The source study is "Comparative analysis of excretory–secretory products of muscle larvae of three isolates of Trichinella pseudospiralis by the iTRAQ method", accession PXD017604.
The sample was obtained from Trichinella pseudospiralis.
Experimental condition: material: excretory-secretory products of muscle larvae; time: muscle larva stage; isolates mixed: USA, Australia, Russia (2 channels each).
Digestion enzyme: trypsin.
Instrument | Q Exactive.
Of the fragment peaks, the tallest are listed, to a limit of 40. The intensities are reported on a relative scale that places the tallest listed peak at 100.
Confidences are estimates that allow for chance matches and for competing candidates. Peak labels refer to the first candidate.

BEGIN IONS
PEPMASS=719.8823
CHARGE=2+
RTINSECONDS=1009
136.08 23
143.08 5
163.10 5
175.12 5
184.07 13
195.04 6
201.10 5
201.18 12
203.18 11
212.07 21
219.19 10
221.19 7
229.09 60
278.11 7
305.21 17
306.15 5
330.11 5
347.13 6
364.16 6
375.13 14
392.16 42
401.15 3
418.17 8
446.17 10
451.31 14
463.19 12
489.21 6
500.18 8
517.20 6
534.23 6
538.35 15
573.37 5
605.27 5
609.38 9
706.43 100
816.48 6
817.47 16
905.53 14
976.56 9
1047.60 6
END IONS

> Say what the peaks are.
136.08	imm(Y)
143.08	int. AA
201.10	a2
212.07	b2-NH3
229.09	b2
278.11	int. NY
364.16	a3
375.13	b3-NH3
392.16	b3
446.17	b4-NH3
451.31	y1
463.19	b4
517.20	b5-NH3
534.23	b5
538.35	y2
605.27	b6
609.38	y3
706.43	y4
816.48	y5-H2O
817.47	y5-NH3
905.53	y6
976.56	y7
1047.60	y8

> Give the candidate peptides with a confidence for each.
NNYAAAQPASK[iTRAQ8plex] (near certain, 99%)